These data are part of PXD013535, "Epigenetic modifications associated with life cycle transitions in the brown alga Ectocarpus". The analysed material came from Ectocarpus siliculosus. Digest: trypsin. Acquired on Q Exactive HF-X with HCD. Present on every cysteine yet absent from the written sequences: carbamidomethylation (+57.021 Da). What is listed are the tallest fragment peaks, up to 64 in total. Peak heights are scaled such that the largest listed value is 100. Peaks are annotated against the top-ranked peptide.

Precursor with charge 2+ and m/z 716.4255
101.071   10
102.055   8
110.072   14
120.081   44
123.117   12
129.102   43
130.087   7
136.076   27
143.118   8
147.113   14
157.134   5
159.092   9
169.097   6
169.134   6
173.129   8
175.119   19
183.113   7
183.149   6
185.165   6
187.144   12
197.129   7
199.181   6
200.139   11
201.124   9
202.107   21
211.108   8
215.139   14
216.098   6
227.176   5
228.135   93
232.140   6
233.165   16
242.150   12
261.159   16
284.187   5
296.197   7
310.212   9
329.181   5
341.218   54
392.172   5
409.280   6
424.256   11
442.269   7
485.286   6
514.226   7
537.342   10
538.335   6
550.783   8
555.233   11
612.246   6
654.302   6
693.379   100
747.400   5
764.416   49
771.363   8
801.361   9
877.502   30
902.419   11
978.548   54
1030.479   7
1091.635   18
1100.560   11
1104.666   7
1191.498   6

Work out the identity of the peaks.
m/z 110.072: immonium H
m/z 169.097: internal AP
m/z 175.119: y1
m/z 187.144: internal LT-CO
m/z 197.129: internal LT-H2O
m/z 199.181: internal LL-CO
m/z 200.139: a2
m/z 211.108: b2-NH3
m/z 215.139: internal LT
m/z 227.176: internal LL
m/z 228.135: b2
m/z 232.140: y2
m/z 341.218: b3
m/z 442.269: internal NLLT
m/z 537.342: b5-H2O
m/z 693.379: y7
m/z 764.416: y8
m/z 877.502: y9
m/z 978.548: y10
m/z 1091.635: y11

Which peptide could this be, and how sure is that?
LNLLTLAPGGHIGR, near certain

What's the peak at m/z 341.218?
The ion observed at m/z 341.218 is b3. It represents the first 3 residues (LNL), charge 1+.